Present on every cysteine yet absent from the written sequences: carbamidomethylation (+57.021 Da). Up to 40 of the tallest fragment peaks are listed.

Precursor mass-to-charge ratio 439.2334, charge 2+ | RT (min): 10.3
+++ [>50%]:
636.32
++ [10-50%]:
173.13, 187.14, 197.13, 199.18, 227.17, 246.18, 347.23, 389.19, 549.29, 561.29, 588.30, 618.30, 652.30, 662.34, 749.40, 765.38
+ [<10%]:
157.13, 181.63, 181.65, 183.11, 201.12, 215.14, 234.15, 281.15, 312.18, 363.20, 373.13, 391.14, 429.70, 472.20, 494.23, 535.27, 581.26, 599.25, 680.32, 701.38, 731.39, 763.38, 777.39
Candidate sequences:
- GALSSDTVK (prob. 99%)
Molecular formula: C36H64N10O15
Precursor mass error: -3.4 ppm
Matched intensity: 38%
Taxon: Saccharomyces cerevisiae
Neutral mass: 876.452 Da
Annotated peaks:
y2	246.18
y3	347.23
y5	549.29
y6	636.32
y7	749.40
y6-H2O	618.30
y7-H2O	731.39

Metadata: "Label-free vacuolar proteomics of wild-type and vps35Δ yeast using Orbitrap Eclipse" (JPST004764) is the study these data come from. The sample was sourced from Saccharomyces cerevisiae. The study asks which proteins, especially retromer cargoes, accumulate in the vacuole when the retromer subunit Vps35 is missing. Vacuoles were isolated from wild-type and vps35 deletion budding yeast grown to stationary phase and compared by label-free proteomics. Conditions of this sample: strain: BY4741; material: isolated vacuoles; genotype: vps35 deletion; time: stationary phase. The sample was digested using trypsin. The instrument in this experiment was Orbitrap Eclipse; ions were fragmented by HCD.